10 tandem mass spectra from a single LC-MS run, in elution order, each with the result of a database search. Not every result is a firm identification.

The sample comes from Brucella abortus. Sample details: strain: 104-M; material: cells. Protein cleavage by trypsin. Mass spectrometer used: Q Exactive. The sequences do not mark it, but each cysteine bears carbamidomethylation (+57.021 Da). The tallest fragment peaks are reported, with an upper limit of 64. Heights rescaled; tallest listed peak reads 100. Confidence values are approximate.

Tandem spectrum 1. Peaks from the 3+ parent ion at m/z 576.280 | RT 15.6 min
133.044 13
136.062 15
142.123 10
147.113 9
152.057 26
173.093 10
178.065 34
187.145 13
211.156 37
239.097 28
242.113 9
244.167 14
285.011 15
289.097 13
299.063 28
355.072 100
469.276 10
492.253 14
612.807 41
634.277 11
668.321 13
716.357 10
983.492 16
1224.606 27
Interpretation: LTCQPGSPECKPQPK
Est. probability: 0.90
Close rivals: n/a
Bonds covered: 5 of 14
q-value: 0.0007
Precursor neutral mass: 1725.818 Da
Fragment ions: imm C(cam) 133.044, y1 147.113, a2 187.145, int(PGS) 242.113, y2 244.167, y4 469.276, y8 2+ 492.253, y11 2+ 612.807, y12-NH3 2+ 668.321, y8 983.492, y11 1224.606

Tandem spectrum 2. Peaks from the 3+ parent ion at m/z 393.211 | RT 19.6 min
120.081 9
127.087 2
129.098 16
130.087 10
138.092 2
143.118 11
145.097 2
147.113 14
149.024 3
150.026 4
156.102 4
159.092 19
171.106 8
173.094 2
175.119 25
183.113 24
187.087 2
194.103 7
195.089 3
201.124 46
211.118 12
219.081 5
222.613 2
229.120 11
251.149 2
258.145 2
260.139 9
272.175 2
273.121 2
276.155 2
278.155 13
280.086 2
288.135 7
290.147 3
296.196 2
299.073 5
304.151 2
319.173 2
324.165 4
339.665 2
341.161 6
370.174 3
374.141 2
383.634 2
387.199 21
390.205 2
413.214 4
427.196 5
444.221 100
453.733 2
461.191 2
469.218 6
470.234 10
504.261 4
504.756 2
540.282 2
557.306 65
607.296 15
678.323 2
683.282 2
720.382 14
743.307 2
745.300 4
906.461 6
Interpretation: VATWLHGHEK
Est. probability: 0.99
Close rivals: n/a
Bonds covered: 8 of 9
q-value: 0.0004
Precursor neutral mass: 1176.611 Da
Fragment ions: y1-NH3 130.087, a2 143.118, y1 147.113, imm W 159.092, y2-H2O 258.145, y2 276.155, y5 2+ 304.151, y3 413.214, y7 2+ 453.733, int(HGHE) 461.191, y4 470.234, y8 2+ 504.261, y5 607.296, y6 720.382, y7 906.461

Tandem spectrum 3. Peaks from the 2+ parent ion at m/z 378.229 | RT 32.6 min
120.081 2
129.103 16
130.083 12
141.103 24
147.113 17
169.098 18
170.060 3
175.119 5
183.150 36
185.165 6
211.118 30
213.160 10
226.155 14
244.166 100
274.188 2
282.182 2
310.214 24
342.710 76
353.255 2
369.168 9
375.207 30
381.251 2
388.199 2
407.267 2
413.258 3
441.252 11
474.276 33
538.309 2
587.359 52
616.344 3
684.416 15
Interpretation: APLVMPK
Est. probability: 0.99
Close rivals: n/a
Bonds covered: 6 of 6
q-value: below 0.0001
Precursor neutral mass: 754.443 Da
Fragment ions: y1-H2O 129.103, a2 141.103, y1 147.113, b2 169.098, int(LV-CO) 185.165, int(LV) 213.160, y2-H2O 226.155, y2 244.166, b3 282.182, int(PLV) 310.214, y6 2+ 342.710, a4 353.255, y3 375.207, b4 381.251, int(PLVM) 441.252, y4 474.276, int(PLVMP) 538.309, y5 587.359, y6 684.416

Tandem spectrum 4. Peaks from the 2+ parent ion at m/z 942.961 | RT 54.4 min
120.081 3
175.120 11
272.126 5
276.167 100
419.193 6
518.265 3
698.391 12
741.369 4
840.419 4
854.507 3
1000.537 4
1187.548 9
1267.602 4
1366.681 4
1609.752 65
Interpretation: AFGEGFCVYRPPIDTR
Est. probability: 0.60
Close rivals: none of these - 0.40
Precursor neutral mass: 1883.907 Da
Fragment ions: imm F 120.081, y1 175.120, y2 276.167, y6 698.391, y8-NH3 1000.537, b10 1187.548, b14 1609.752

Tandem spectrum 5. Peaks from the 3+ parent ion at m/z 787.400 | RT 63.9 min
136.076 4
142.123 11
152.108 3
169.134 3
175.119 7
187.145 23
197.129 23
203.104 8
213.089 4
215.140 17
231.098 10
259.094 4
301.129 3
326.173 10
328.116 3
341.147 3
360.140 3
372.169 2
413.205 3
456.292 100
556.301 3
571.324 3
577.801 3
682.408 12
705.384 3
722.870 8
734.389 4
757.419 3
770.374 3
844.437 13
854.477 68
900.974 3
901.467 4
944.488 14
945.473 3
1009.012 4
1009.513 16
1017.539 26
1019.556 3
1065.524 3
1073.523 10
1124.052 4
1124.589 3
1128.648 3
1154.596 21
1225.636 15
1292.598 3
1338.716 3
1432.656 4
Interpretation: LTEESLDYALAHYPSVDPALR
Est. probability: 0.99
Close rivals: n/a
Bonds covered: 16 of 20
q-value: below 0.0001
Precursor neutral mass: 2359.178 Da
Fragment ions: imm Y 136.076, y1 175.119, a2 187.145, b2-H2O 197.129, int(TE-CO) 203.104, int(DP) 213.089, b2 215.140, int(TE) 231.098, int(EE) 259.094, int(HY) 301.129, b3-H2O 326.173, int(TEE) 360.140, int(AHY) 372.169, y4 456.292, y5 571.324, y10 2+ 577.801, y13 2+ 705.384, y7 757.419, y15 2+ 844.437, y8 854.477, y16 2+ 900.974, y17 2+ 944.488, y18 2+ 1009.012, y9 1017.539, y19 2+ 1073.523, y20 2+ 1124.052, y10 1154.596, y11 1225.636, y12 1338.716

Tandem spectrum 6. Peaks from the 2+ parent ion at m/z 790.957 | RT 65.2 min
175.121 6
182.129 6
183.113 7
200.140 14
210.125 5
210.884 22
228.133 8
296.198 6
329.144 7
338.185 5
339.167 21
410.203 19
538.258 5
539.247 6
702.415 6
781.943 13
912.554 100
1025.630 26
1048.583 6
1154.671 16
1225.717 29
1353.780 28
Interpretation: QVQAELPITLAEIR
Est. probability: 0.99
Close rivals: n/a
Bonds covered: 7 of 13
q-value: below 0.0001
Precursor neutral mass: 1579.899 Da
Fragment ions: y1 175.121, a2 200.140, b2-H2O 210.125, b2 228.133, int(QAE) 329.144, b3-H2O 338.185, b3-NH3 339.167, b4-NH3 410.203, b5-H2O 538.258, b5-NH3 539.247, y6 702.415, p-H2O 2+ 781.943, y8 912.554, y9 1025.630, y10 1154.671, y11 1225.717, y12 1353.780

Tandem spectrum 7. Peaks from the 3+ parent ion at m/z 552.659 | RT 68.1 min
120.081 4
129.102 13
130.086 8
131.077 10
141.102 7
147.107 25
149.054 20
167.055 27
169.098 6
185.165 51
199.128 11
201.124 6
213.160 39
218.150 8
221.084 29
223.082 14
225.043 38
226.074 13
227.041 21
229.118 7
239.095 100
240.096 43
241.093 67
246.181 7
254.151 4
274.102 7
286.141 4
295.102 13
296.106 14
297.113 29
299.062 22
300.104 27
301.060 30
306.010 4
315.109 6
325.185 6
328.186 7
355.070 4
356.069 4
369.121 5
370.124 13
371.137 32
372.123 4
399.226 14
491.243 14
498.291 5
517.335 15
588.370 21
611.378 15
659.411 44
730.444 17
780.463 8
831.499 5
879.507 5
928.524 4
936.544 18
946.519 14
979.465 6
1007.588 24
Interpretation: VIVLDAVDTAAAASLVK
Est. probability: 0.99
Close rivals: n/a
Bonds covered: 9 of 16
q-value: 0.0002
Precursor neutral mass: 1654.955 Da
Fragment ions: y1-H2O 129.102, y1-NH3 130.086, a2 185.165, b2 213.160, y2 246.181, int(DAV) 286.141, int(VLD) 328.186, int(VLDA) 399.226, y5 517.335, y6 588.370, b6 611.378, y7 659.411, y8 730.444, y9 831.499, y10 946.519

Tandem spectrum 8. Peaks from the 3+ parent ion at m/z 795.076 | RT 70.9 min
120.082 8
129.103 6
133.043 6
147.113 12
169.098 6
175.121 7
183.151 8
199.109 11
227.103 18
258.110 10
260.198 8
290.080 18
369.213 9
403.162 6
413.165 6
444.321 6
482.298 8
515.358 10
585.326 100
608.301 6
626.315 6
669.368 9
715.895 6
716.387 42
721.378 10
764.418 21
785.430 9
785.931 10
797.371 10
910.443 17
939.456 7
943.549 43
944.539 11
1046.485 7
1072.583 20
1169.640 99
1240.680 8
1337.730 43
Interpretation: SSTPISAICEPAPEGEELAALLK
Est. probability: 0.90
Close rivals: n/a
Bonds covered: 9 of 22
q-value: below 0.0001
Precursor neutral mass: 2382.206 Da
Fragment ions: y1-H2O 129.103, imm C(cam) 133.043, y1 147.113, int(PA) 169.098, int(TP) 199.109, int(EP) 227.103, b3-H2O 258.110, y2 260.198, int(CE) 290.080, int(PISA) 369.213, int(ICE) 403.162, int(PEGE) 413.165, y4 444.321, int(PISAI) 482.298, y5 515.358, y11 2+ 585.326, b7-H2O 626.315, y13 2+ 669.368, y9 943.549, b10 1046.485, y10 1072.583, y11 1169.640, y12 1240.680, y13 1337.730

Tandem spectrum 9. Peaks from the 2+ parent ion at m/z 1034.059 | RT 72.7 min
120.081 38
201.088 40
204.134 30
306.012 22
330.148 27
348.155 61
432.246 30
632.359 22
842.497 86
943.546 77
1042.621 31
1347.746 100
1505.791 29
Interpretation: EAFLTSAGTFVTPITVIDGK
Est. probability: 0.90
Close rivals: n/a
Bonds covered: 9 of 19
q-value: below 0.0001
Precursor neutral mass: 2066.103 Da
Fragment ions: imm F 120.081, b2 201.088, y2 204.134, b3-H2O 330.148, b3 348.155, y4 432.246, y6 632.359, y8 842.497, y9 943.546, y10 1042.621, y13 1347.746

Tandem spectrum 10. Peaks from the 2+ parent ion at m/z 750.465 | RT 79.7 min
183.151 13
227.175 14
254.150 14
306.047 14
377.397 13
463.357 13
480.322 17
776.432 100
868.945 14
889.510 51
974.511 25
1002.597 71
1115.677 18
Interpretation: IASILLIPYELVR
Est. probability: 0.90
Close rivals: n/a
Bonds covered: 4 of 12
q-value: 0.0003
Precursor neutral mass: 1498.915 Da
Fragment ions: int(IL) 227.175, b3-H2O 254.150, b5-H2O 480.322, y6 776.432, y7 889.510, y8 1002.597, y9 1115.677